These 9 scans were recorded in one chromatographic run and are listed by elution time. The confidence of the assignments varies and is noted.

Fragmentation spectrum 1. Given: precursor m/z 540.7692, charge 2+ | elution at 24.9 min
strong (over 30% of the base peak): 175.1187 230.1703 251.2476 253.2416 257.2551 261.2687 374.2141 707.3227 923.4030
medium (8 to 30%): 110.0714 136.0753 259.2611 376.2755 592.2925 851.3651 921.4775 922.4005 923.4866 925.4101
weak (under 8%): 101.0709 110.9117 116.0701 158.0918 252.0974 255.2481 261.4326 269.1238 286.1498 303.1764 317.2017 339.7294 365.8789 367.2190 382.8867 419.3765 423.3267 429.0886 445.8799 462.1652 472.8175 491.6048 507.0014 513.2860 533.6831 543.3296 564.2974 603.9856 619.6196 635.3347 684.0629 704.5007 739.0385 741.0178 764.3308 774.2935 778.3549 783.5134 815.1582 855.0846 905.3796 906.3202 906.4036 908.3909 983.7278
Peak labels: y1 (175.1187), y2 (303.1764), y3 (374.2141), y7 (764.3308), b1 (317.2017), b4 (592.2925), b5 (707.3227), b6 (778.3549), b7 (906.4036), y1-NH3 (158.0918), y2-NH3 (286.1498), a4 (564.2974), imm. Q (101.0709), tag ion (230.1703)
Rank 1: (tmt)-SGMSDAQR
Est. probability: 95%

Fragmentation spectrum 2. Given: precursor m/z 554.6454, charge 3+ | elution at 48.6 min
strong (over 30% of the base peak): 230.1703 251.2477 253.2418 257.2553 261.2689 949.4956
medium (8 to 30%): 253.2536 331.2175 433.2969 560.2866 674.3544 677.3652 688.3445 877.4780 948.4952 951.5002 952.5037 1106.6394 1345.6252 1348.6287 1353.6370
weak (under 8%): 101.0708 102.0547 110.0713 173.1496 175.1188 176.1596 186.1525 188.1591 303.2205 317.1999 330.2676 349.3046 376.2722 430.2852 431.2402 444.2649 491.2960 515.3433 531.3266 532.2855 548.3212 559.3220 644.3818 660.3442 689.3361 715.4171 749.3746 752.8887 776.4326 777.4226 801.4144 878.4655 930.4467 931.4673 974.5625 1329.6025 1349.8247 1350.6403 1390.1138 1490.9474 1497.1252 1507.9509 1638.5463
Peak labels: y1 (175.1188), y3^2+ (331.2175), b1 (317.1999), b2 (431.2402), b3 (560.2866), b4 (688.3445), b5 (801.4144), y2-NH3 (515.3433), y3-NH3 (644.3818), y4-NH3 (715.4171), a3 (532.2855), imm. Q (101.0708), imm. E (102.0547), tag ion (230.1703)
Rank 1: (tmt)-SNEQLEAEK(tmt)R
Est. probability: 90%

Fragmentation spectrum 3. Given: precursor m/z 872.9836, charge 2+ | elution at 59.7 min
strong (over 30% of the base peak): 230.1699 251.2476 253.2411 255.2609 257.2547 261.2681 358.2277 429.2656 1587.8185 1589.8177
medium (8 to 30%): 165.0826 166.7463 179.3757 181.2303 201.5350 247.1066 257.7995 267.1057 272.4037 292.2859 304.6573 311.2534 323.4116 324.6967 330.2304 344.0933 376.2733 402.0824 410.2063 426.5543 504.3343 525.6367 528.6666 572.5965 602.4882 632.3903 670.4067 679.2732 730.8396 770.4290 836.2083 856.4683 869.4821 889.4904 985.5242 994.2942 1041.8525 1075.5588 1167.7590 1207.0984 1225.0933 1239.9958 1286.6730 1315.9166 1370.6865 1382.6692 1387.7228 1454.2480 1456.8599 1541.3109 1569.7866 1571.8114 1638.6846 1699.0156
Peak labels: y1 (376.2733), y2 (504.3343), y3 (632.3903), y5 (889.4904), y7 (1075.5588), y10 (1387.7228), b1 (358.2277), b2 (429.2656), b4 (670.4067), b6 (856.4683), b7 (985.5242), a1 (330.2304), tag ion (230.1699)
Rank 1: (tmt)-QALQGEEQQQK(tmt)
Est. probability: 99%

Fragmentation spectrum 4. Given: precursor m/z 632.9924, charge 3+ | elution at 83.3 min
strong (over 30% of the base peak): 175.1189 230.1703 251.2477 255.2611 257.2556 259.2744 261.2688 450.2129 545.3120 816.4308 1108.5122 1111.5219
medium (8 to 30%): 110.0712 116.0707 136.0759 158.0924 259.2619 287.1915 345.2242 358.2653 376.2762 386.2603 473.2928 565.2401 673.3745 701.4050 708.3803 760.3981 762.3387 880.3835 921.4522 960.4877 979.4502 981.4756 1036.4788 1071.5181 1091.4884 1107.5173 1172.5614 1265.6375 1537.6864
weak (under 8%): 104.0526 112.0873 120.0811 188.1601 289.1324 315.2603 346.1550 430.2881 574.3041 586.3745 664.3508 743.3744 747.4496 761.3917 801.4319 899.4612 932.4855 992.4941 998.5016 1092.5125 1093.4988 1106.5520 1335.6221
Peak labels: y1 (175.1189), y6 (760.3981), b2 (430.2881), b3 (545.3120), b4 (708.3803), b7 (981.4756), y1-NH3 (158.0924), y6-NH3 (743.3744), y9-NH3 (1071.5181), y10-NH3 (1172.5614), y13-NH3 (1537.6864), a1 (315.2603), imm. R-NH3 (112.0873), imm. Y (136.0759), tag ion (230.1703)
Rank 1: (tmt)-LSDYTGDRNTLQER
Est. probability: 90%

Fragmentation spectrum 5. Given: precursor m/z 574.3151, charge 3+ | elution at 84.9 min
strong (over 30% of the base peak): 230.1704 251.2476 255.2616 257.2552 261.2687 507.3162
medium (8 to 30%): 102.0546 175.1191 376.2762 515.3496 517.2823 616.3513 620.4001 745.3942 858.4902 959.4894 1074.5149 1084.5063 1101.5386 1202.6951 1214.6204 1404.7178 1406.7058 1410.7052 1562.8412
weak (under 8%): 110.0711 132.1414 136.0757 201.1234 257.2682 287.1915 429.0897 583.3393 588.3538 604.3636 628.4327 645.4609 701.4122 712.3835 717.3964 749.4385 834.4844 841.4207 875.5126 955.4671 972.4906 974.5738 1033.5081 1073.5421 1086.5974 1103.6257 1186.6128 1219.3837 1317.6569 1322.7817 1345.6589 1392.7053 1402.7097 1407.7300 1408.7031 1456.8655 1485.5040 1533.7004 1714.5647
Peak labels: y1 (376.2762), y2 (507.3162), y3 (620.4001), y4 (749.4385), y9 (1392.7053), b6 (972.4906), b7 (1101.5386), b8 (1214.6204), b9 (1345.6589), b3-NH3 (583.3393), b4-NH3 (712.3835), b5-NH3 (841.4207), b6-NH3 (955.4671), b7-NH3 (1084.5063), a7 (1073.5421), imm. E (102.0546), tag ion (230.1704)
Rank 1: (tmt)-VRDEENELMK(tmt)
Est. probability: 90%

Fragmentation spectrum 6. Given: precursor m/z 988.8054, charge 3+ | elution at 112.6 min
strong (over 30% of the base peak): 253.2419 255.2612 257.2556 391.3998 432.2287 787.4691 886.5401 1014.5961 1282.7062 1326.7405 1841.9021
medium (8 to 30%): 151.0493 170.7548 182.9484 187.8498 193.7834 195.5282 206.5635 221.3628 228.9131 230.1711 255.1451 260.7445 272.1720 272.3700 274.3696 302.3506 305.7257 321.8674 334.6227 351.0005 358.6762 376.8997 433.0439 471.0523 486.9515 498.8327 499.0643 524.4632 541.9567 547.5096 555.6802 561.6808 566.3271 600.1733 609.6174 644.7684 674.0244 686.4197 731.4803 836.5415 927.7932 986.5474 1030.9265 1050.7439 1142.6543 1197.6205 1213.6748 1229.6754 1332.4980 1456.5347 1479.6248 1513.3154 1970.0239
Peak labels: y2 (272.1720), y6 (686.4197), y7 (787.4691), y8 (886.5401), y9 (1014.5961), y10 (1142.6543), y11 (1229.6754), y12 (1326.7405), b2 (432.2287), y2-NH3 (255.1451), b16-H2O^2+ (1030.9265), tag ion (230.1711)
Rank 1: (tmt)-SDC(cam)RDGSDELNC(cam)PSQQVTISITPR
Est. probability: 90%

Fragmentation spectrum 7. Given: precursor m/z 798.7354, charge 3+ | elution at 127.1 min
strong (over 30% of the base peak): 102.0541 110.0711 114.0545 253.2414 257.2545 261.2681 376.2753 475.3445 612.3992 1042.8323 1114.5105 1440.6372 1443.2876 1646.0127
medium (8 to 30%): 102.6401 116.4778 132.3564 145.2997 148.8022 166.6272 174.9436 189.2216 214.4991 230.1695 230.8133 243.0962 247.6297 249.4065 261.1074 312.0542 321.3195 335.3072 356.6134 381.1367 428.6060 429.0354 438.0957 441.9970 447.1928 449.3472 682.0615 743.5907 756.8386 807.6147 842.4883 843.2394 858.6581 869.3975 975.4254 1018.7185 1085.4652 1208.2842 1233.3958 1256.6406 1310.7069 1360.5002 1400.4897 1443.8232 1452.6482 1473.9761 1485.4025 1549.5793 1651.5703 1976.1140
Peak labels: y1 (376.2753), y2 (475.3445), y3 (612.3992), b1 (114.0545), b2 (243.0962), b9 (1114.5105), b12 (1440.6372), imm. E (102.0541), imm. H (110.0711), tag ion (230.1695)
Rank 1: (ac)-AELNMELRDPNDLNDHVK(tmt)
Est. probability: 90%

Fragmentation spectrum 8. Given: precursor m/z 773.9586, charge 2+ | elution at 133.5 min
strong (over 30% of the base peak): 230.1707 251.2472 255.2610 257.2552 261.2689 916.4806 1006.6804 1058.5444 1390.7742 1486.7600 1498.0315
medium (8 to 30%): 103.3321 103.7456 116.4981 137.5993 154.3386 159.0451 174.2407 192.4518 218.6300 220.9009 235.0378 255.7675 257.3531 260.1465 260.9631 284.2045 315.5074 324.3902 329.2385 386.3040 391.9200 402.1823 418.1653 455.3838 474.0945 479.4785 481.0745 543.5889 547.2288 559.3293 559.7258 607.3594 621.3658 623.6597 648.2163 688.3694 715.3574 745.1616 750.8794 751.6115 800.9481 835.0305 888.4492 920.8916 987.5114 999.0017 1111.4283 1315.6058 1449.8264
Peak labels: b1 (329.2385), b3 (559.3293), b4 (688.3694), b6 (916.4806), b7 (987.5114), b8 (1058.5444), tag ion (230.1707)
Rank 1: (tmt)-VTEEIDAAIK(tmt)
Est. probability: 90%

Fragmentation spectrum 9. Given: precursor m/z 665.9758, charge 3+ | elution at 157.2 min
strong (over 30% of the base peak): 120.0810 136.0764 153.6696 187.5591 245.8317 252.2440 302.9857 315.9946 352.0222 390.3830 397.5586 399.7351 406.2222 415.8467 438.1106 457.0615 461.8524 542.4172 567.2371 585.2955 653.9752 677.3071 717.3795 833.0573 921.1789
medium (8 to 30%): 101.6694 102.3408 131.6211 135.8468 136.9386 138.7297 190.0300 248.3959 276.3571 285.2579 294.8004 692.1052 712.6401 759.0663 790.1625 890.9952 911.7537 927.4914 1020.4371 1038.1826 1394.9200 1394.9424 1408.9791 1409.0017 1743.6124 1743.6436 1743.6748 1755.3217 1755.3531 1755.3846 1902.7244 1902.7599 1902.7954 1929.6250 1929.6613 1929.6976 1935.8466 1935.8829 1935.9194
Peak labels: y6 (677.3071), y9 (1020.4371), b4 (717.3795)
Rank 1: (tmt)-QLMDC(cam)VDEVAMDANR
Est. probability: 60%
Alternatives: anything else 40%

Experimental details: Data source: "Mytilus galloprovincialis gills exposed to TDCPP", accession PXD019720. The sample derives from Mytilus galloprovincialis. Experimental condition: run type: fraction series; material: gills; mixed conditions: control, solvent control (acetone) and TDCPP 10 µg/L at 7 and 28 days; extract: high pH reversed-phase peptide fraction; fraction: fraction 2. The protein sample was treated with trypsin for digestion. Measurements were performed with LTQ Orbitrap Elite as the instrument.